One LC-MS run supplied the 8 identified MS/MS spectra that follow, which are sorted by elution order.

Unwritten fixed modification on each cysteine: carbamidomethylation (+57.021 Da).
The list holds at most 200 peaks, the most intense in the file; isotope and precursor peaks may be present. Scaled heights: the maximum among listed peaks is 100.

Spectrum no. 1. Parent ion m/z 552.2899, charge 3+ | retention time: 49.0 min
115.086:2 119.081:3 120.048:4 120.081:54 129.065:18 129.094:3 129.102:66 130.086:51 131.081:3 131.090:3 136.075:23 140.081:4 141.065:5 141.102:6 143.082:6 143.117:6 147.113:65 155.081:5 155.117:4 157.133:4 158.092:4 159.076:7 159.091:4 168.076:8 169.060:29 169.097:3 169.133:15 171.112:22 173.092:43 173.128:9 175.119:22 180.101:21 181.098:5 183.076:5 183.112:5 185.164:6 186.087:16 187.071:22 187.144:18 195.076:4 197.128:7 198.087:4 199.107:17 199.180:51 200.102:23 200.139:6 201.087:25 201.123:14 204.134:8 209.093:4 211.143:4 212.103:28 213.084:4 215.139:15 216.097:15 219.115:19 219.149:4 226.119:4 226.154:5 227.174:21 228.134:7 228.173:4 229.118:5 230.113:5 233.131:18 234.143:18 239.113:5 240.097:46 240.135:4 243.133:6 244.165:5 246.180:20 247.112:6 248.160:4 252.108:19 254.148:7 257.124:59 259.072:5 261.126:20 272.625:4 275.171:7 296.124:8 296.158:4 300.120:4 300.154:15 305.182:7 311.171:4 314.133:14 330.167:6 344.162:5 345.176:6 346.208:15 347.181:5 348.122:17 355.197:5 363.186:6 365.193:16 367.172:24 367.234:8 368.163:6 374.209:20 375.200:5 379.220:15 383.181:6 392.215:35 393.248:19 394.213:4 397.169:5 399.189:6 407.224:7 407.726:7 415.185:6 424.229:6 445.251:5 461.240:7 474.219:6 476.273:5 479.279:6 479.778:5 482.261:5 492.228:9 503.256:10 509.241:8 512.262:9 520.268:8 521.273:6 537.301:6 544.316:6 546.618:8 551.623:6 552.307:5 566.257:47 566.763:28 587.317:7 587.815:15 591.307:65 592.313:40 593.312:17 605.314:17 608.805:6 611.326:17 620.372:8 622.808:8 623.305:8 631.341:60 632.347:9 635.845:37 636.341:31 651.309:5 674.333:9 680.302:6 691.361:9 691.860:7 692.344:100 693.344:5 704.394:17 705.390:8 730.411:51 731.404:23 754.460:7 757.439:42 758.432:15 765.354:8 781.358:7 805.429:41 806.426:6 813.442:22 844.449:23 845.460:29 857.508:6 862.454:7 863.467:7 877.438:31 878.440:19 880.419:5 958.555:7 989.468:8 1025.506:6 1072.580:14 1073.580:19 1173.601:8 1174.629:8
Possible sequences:
#1 QGAQPTDTVHNIFVK | 99%
Elemental formula: C73H115N21O23 | Cleavages seen: 11 of 14 | Observed mass: 1653.848 Da | Residues whose order the peaks leave open: Q1-G2, T8-V9, N11-I12
Peak annotations: imm F = 120.081; y1-H2O = 129.102; y1-NH3 = 130.086; y1-NH3 M+1 = 131.090; y1 = 147.113; a2 = 158.092; b2-H2O = 168.076; b2-NH3 = 169.060; b2 = 186.087; y3^2 = 197.128; b3-H2O = 239.113; b3-NH3 = 240.097; y2 = 246.180; b3 = 257.124; internal-PTD-H2O = 296.124; internal-PTD = 314.133; internal-HNI = 365.193; b4-H2O = 367.172; b4-NH3 = 368.163; internal-NIF = 375.200; y6^2 = 379.220; y3 = 393.248; y8^2 = 479.279; y8^2 M+1 = 479.778; b10-H2O^2 = 509.241; internal-HNIF = 512.262; parent-NH3^3 = 546.618; b6-NH3 = 566.257; y10^2 = 587.317; y5 = 620.372; b12-H2O^2 = 622.808; b12-H2O^2 M+1 = 623.305; y11^2 = 635.845; y11^2 M+1 = 636.341; internal-PTDTVH = 651.309; b7-H2O = 680.302; y12-NH3^2 = 691.361; y12-NH3^2 M+1 = 691.860; y6 = 757.439; b8-H2O = 781.358; b9-H2O = 880.419; y9 = 1072.580
Another precursor seems to contribute: AEM(+15.99)ITNLGTIAQSGTK (3+, m/z 550.95): b2 = 201.087; y2 = 248.160; y3 = 305.182; b3 = 348.122; y4 = 392.215; y5 = 520.268; y6 = 591.307; y7 = 704.394

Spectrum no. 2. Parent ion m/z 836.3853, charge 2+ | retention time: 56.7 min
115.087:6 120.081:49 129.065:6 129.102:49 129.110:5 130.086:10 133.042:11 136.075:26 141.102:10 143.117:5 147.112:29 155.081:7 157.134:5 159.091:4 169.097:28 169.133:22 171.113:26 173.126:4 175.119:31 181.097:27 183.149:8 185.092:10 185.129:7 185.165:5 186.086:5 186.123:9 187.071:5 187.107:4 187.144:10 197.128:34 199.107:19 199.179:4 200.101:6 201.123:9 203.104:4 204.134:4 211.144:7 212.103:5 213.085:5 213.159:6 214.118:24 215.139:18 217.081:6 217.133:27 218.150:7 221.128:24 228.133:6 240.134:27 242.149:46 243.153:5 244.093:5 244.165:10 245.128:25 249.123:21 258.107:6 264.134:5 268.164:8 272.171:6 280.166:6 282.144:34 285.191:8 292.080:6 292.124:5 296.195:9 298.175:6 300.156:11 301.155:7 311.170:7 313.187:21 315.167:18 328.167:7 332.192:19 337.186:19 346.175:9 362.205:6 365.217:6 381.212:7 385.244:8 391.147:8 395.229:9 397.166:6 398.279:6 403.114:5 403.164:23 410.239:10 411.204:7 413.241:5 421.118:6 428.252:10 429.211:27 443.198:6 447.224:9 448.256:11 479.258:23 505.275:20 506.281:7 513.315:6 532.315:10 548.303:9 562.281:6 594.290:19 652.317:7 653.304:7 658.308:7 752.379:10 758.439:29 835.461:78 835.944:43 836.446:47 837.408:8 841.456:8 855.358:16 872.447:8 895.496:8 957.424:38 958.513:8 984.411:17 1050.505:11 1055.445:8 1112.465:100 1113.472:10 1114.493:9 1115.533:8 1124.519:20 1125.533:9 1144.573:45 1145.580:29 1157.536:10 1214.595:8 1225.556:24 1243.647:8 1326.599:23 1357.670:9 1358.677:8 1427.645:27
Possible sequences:
#1 FPTTIGAECTDFNAK | 99%
Elemental formula: C73H110N18O25S | Cleavages seen: 12 of 14 | Observed mass: 1670.756 Da | Residues whose order the peaks leave open: F1-P2, C9-T10
Peak annotations: imm F = 120.081; y1-H2O = 129.102; y1-NH3 = 130.086; imm C(cam) = 133.042; y1 = 147.112; y2-NH3 = 201.123; a2 = 217.133; y2 = 218.150; internal-IGA = 242.149; internal-IGA M+1 = 243.153; b2 = 245.128; internal-GAE = 258.107; internal-PTT-H2O = 282.144; internal-PTT = 300.156; y3-NH3 = 315.167; b3-H2O = 328.167; y3 = 332.192; b3 = 346.175; internal-PTTI = 413.241; b4-H2O = 429.211; b4 = 447.224; y4 = 479.258; y5 = 594.290; y7 = 855.358; y8 = 984.411; y9 = 1055.445; y10 = 1112.465; y10 M+1 = 1113.472; y11 = 1225.556; y12 = 1326.599; y13 = 1427.645

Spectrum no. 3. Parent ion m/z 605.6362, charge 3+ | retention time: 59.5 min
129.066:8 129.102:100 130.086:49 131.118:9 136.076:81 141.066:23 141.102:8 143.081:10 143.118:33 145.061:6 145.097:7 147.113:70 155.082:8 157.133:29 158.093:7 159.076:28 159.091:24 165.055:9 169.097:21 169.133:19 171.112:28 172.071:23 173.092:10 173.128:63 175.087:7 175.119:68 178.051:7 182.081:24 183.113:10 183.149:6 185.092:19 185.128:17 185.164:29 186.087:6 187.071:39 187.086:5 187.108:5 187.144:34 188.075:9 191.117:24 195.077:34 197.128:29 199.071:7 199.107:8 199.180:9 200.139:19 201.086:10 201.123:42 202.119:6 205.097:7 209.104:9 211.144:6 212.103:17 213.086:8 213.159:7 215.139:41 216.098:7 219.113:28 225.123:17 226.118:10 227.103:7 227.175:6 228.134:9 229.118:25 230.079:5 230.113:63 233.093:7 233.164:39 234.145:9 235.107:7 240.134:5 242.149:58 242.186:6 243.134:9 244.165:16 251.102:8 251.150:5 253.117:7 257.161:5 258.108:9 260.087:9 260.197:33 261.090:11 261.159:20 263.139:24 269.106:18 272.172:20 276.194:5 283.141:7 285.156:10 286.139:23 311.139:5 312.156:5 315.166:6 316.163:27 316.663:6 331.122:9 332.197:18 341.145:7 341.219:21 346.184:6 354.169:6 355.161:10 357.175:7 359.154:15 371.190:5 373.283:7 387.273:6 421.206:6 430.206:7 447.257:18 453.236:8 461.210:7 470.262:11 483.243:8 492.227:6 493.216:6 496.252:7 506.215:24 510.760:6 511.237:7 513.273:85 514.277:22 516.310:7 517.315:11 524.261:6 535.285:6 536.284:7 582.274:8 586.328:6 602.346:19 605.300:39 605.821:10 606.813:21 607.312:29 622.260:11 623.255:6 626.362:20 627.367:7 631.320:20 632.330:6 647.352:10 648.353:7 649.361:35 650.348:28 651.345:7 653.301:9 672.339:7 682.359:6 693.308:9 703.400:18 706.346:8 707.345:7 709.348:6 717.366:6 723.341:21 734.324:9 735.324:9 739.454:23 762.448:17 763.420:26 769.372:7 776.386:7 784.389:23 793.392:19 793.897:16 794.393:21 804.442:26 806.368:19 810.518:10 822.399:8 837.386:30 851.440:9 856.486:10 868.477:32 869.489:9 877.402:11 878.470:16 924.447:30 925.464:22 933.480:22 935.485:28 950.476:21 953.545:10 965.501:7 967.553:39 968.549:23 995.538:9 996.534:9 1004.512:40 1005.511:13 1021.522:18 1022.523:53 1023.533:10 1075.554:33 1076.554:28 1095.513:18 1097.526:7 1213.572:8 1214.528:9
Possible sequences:
#1 TQELMHAAETTNDILK | 99%
Elemental formula: C76H127N21O28S | Cleavages seen: 12 of 15 | Observed mass: 1813.887 Da | Residues whose order the peaks leave open: T1-Q2, M5-H6, N12-D13
Peak annotations: y1-H2O = 129.102; y1-NH3 = 130.086; y1 = 147.113; y3^2 = 187.144; a2 = 202.119; b2-H2O = 212.103; b2-NH3 = 213.086; b2 = 230.113; y2-H2O = 242.186; y2 = 260.197; b3-H2O = 341.145; b3 = 359.154; y3 = 373.283; y5 = 602.346; y12^2 = 672.339; y6 = 703.400; y14-H2O^2 = 784.389; y14^2 = 793.392; y14^2 M+1 = 793.897; y14^2 M+2 = 794.393; y7 = 804.442; y8 = 933.480; y9 = 1004.512; y9 M+1 = 1005.511; y10 = 1075.554; y10 M+1 = 1076.554

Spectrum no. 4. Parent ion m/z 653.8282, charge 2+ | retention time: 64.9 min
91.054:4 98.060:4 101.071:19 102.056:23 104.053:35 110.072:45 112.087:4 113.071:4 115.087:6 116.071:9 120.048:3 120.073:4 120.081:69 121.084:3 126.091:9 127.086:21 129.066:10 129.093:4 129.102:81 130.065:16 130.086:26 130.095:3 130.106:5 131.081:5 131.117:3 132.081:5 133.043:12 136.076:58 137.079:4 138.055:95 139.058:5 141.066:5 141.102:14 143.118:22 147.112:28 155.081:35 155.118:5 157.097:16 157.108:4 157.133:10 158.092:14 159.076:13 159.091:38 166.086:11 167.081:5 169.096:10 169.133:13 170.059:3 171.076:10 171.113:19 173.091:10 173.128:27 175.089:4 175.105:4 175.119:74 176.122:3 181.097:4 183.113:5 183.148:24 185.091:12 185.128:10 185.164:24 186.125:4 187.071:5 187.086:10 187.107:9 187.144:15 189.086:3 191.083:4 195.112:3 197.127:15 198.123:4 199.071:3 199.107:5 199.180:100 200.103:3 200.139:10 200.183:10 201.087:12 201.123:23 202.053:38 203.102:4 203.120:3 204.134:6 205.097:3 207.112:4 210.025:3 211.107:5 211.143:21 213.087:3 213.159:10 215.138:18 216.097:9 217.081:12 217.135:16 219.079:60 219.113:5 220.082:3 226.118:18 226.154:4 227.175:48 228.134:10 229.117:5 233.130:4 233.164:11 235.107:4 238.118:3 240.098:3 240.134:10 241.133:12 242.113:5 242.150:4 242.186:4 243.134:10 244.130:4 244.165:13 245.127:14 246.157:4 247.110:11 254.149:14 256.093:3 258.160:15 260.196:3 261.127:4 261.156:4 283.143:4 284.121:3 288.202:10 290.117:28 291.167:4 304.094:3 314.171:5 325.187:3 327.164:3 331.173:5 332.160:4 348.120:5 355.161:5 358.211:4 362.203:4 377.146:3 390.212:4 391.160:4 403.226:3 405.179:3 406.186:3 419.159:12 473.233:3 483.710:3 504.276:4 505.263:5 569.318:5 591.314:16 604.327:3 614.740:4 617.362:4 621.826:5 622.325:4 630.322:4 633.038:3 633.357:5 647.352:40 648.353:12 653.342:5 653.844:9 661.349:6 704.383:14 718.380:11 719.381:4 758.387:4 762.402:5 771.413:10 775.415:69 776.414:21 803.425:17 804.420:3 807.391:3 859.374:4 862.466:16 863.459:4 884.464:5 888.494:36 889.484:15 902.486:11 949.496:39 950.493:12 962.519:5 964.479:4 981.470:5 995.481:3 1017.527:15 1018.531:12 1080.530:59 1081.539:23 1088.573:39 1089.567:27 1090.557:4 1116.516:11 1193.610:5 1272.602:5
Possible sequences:
#1 AM(+15.99)AELGAPFLDR | 99%
Elemental formula: C57H91N15O18S | Cleavages seen: 7 of 11 | Observed mass: 1305.642 Da | Residues whose order the peaks leave open: A1-M2, G6-A7, P8-F9, L10-D11
Peak annotations: imm E = 102.056; imm M = 104.053; imm R-NH3 = 112.087; imm F = 120.081; imm F M+1 = 121.084; b2-CH4SO = 155.081; y1-H2O = 157.108; y1-NH3 = 158.092; y1 = 175.119; y1 M+1 = 176.122; a2 = 191.083; b2 = 219.079; b2 M+1 = 220.082; b3-CH4SO = 226.118; internal-LGA = 242.150; b3 = 290.117; internal-AEL = 314.171; internal-M(+15.99)AE = 348.120; b4-CH4SO = 355.161; internal-PFL = 358.211; y3 = 403.226; b4 = 419.159; parent-CH4SO^2 = 621.826; parent-CH4SO^2 M+1 = 622.325; y5-NH3 = 630.322; y5 = 647.352; y5 M+1 = 648.353; y7-NH3 = 758.387; y7 = 775.415; y7 M+1 = 776.414; y8 = 888.494; y10 = 1088.573; y10 M+1 = 1089.567
Another precursor seems to contribute: IIMSSALSSELR (2+, m/z 653.85): b2 = 227.175; y2 = 288.202; y4 = 504.276; y8 = 862.466; y9 = 949.496; y10 = 1080.530

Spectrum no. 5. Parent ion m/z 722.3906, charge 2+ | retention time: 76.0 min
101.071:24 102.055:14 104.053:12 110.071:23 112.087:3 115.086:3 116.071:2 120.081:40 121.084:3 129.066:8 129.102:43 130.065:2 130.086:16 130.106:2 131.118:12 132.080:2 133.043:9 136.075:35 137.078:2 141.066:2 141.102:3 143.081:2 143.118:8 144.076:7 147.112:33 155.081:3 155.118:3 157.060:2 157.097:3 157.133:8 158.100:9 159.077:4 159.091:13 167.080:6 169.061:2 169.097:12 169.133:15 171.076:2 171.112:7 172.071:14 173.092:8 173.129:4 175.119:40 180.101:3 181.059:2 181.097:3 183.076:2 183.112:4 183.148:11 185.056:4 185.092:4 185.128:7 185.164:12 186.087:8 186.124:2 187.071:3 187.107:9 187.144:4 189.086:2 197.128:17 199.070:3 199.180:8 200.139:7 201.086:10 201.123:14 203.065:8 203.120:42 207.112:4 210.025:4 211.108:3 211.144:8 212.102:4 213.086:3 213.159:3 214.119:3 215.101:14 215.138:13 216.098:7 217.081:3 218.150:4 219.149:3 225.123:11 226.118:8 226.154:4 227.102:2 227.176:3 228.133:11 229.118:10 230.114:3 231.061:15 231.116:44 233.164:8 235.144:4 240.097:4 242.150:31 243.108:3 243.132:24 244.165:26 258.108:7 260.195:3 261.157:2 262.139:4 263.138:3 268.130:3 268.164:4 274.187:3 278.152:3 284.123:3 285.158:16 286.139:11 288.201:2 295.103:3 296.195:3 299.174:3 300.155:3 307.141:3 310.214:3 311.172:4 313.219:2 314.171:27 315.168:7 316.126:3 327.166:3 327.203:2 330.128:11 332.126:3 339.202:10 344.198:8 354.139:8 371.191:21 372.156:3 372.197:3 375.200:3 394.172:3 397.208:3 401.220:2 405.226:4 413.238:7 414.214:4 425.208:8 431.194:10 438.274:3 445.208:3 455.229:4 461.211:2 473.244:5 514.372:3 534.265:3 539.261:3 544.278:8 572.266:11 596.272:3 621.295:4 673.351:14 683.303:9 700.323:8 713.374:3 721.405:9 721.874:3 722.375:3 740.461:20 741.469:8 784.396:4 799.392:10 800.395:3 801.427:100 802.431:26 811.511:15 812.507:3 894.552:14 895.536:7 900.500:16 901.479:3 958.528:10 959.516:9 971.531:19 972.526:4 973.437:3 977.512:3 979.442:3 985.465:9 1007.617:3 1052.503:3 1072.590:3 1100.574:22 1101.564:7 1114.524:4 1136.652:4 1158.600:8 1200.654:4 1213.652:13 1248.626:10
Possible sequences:
#1 MVIEAVPAVEMVR | 99%
Elemental formula: C63H110N16O18S2 | Cleavages seen: 9 of 12 | Observed mass: 1442.767 Da | Residues whose order the peaks leave open: M1-V2, P7-V9
Peak annotations: imm E = 102.055; imm M = 104.053; imm R-NH3 = 112.087; y1 = 175.119; a2 = 203.120; b2 = 231.116; internal-AVP = 268.164; y2 = 274.187; internal-EAV = 300.155; internal-IEA = 314.171; internal-AVPA = 339.202; b3 = 344.198; internal-EAVP = 397.208; y7^2 = 401.220; y3 = 405.226; internal-VIEA = 413.238; internal-AVEM = 431.194; b4-H2O = 455.229; b4 = 473.244; y4 = 534.265; b5 = 544.278; parent-H2O^2 = 713.374; y7-NH3 = 784.396; y7 = 801.427; y7 M+1 = 802.431; y8 = 900.500; y9 = 971.531; y10 = 1100.574; y11 = 1213.652

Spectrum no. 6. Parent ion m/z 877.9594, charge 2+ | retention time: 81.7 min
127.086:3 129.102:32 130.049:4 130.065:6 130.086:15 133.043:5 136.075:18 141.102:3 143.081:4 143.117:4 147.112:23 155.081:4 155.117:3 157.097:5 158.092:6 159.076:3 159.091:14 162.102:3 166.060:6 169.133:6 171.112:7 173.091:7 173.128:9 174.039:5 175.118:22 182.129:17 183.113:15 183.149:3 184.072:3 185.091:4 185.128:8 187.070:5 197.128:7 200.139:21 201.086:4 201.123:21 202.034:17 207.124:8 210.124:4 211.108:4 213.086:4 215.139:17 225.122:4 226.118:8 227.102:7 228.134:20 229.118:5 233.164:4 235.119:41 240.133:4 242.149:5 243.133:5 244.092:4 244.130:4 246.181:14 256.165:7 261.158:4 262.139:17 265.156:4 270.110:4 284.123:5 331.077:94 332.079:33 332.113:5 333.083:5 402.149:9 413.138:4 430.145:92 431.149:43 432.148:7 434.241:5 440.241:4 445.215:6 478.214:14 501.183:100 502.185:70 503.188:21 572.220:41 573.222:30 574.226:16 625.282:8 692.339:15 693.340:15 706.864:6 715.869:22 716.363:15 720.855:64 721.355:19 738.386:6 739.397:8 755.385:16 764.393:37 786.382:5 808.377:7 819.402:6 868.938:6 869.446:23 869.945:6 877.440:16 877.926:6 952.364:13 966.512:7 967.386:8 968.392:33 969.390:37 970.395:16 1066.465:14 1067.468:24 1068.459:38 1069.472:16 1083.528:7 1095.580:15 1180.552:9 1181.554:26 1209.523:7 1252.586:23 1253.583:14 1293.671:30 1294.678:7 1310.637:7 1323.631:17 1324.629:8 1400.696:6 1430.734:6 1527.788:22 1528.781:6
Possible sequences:
#1 QVPHGGTLINLFSEDK | 90%
Elemental formula: C78H123N21O25 | Cleavages seen: 7 of 15 | Observed mass: 1753.904 Da | Residues whose order the peaks leave open: Q1-V2, G5-L11, S13-E14
Peak annotations: y1-H2O = 129.102; y1-NH3 = 130.086; y1 = 147.112; a2 = 200.139; b2-H2O = 210.124; b2-NH3 = 211.108; b2 = 228.134; y2-H2O = 244.130; y2 = 262.139; b4-NH3 = 445.215; y4 = 478.214; y5 = 625.282; y13-H2O^2 = 706.864; y13^2 = 715.869; b14-H2O^2 = 738.386; y14-H2O^2 = 755.385; y14^2 = 764.393; parent-H2O^2 = 868.938; parent-NH3^2 = 869.446; parent-NH3^2 M+1 = 869.945; y12 = 1293.671; y12 M+1 = 1294.678; y13 = 1430.734; y14 = 1527.788; y14 M+1 = 1528.781

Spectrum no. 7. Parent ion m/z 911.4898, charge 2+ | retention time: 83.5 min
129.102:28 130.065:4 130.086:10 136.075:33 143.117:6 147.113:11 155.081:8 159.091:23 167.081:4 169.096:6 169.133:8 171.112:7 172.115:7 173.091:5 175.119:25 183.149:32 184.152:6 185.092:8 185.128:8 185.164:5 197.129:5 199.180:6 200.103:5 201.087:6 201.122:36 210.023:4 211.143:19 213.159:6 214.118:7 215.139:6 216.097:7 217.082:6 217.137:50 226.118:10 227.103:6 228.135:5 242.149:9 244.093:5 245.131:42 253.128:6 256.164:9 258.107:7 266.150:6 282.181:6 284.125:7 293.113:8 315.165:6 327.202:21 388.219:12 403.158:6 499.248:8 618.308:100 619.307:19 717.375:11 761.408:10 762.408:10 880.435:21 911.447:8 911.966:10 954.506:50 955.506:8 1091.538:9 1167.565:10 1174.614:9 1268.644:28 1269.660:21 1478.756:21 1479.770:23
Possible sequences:
#1 MLVPITSSLYVPGETSK | 90%
Elemental formula: C82H136N18O26S | Cleavages seen: 7 of 16 | Observed mass: 1820.965 Da | Residues whose order the peaks leave open: M1-L2, P4-I5, T6-L9, P12-S16
Peak annotations: y1-H2O = 129.102; y1-NH3 = 130.086; imm Y = 136.075; y1 = 147.113; a2 = 217.137; b2 = 245.131; internal-PGE = 284.125; y6 = 618.308; y6 M+1 = 619.307; y7 = 717.375; y8 = 880.435; y12 = 1268.644; y14 = 1478.756; y14 M+1 = 1479.770

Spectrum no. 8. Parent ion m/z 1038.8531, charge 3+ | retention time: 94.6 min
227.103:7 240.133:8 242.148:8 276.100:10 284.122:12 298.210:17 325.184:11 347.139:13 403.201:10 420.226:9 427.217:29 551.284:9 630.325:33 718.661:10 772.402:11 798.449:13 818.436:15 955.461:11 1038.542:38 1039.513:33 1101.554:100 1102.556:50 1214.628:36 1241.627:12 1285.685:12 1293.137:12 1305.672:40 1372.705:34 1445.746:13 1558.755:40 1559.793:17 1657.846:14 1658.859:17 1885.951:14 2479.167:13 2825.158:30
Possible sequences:
#1 ALAM(+15.99)QVAACPTVEVVDASAIPADWVEKEK | 90%
Elemental formula: C136H220N34O45S2 | Cleavages seen: 11 of 28 | Observed mass: 3113.537 Da | Residues whose order the peaks leave open: A1-M4, Q5-V6, C9-V12, E13-V14, D16-A17, P21-D23, W24-K29
Peak annotations: internal-VAA = 242.148; internal-M(+15.99)Q = 276.100; internal-PAD = 284.122; internal-AM(+15.99)Q = 347.139; b4 = 403.201; internal-PTVE = 427.217; y9^2 = 551.284; b6 = 630.325; b8 = 772.402; y6 = 818.436; y9 = 1101.554; y9 M+1 = 1102.556; y10 = 1214.628; y11 = 1285.685; y12 = 1372.705; y14 = 1558.755; y15 = 1657.846; y15 M+1 = 1658.859; y17 = 1885.951

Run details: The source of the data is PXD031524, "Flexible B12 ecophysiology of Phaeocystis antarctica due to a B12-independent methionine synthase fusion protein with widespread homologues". Sample organism: Phaeocystis antarctica. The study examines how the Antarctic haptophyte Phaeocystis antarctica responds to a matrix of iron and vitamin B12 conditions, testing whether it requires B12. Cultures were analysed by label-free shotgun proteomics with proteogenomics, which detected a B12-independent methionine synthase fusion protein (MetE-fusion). Tryptic digests of culture proteins; trap and C18 reverse-phase nano-LC (140 min gradient) on a Q Exactive Orbitrap, data-dependent top-10 MS2, label-free. Enzymatic digestion was performed using trypsin. The instrument was Q Exactive.